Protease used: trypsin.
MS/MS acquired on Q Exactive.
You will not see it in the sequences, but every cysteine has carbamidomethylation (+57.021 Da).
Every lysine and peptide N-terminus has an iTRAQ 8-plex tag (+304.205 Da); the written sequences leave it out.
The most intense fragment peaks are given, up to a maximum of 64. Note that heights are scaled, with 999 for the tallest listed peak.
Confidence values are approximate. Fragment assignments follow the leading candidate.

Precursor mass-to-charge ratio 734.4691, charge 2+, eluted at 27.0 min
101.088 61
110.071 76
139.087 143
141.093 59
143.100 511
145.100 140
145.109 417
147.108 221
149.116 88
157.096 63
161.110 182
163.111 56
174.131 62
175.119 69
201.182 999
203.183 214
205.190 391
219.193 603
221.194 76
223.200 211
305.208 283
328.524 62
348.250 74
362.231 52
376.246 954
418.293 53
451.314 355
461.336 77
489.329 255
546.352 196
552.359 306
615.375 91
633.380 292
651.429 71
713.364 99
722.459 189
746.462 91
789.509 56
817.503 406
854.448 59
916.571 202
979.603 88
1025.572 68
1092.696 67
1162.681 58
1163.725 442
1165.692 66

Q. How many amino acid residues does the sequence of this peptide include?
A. Residues: 9.

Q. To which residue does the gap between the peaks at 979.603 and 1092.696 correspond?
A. Observed difference: 113.093. Matching residue: leucine or isoleucine (L/I). Residue mass: 113.084.

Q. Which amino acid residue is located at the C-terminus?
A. Residue: lysine (K).

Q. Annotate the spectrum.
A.
| m/z | ion |
|---|---|
| 451.314 | y1 |
| 552.359 | y2 |
| 651.429 | y3 |
| 722.459 | y4 |
| 979.603 | y7 |
| 1092.696 | y8 |
| 376.246 | b1 |
| 489.329 | b2 |
| 546.352 | b3 |
| 633.380 | b4 |
| 746.462 | b5 |
| 817.503 | b6 |
| 916.571 | b7 |
| 615.375 | b4-H2O |
| 348.250 | a1 |
| 461.336 | a2 |
| 789.509 | a6 |
| 305.208 | cleaved tag |

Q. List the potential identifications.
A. ALGSLAVTK
Probability: 99%
Next best: n/a

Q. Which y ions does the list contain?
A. y1, y2, y3, y4, y7 and y8.

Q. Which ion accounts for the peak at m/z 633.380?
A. m/z 633.380 is assigned as b4, that is, the first 4 residues (ALGS), charge 1+.

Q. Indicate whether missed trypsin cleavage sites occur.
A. Count: 0.

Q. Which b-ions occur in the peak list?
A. b1, b2, b3, b4, b5, b6 and b7.